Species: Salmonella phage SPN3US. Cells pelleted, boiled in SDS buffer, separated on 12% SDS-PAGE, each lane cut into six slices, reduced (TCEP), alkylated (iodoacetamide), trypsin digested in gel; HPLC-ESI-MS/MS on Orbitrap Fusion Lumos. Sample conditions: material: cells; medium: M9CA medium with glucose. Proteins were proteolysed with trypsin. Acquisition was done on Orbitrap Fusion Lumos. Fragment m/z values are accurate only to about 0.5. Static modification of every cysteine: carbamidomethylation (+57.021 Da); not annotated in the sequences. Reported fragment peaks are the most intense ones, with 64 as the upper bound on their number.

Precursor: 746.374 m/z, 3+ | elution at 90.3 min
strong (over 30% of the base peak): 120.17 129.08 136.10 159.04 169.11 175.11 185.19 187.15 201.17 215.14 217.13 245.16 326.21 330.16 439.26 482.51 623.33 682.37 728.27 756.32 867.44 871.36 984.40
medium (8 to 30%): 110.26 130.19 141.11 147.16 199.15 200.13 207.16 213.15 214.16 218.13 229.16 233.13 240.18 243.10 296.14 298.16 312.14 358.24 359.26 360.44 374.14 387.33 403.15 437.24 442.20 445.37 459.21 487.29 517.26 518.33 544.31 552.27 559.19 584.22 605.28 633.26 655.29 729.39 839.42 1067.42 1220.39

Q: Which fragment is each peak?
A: 120.17 (imm. F) | 175.11 (y1) | 298.16 (a3) | 312.14 (b6^2) | 326.21 (b3) | 437.24 (y3) | 439.26 (b4) | 518.33 (b10^2) | 552.27 (b5) | 584.22 (y4) | 605.28 (b6-H2O) | 623.33 (b6) | 655.29 (y5) | 756.32 (y6) | 839.42 (a8) | 867.44 (b8) | 871.36 (y7) | 984.40 (y8)

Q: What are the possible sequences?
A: TSHLLAPFPAAM(+15.99)IDTAFFDR, 0.99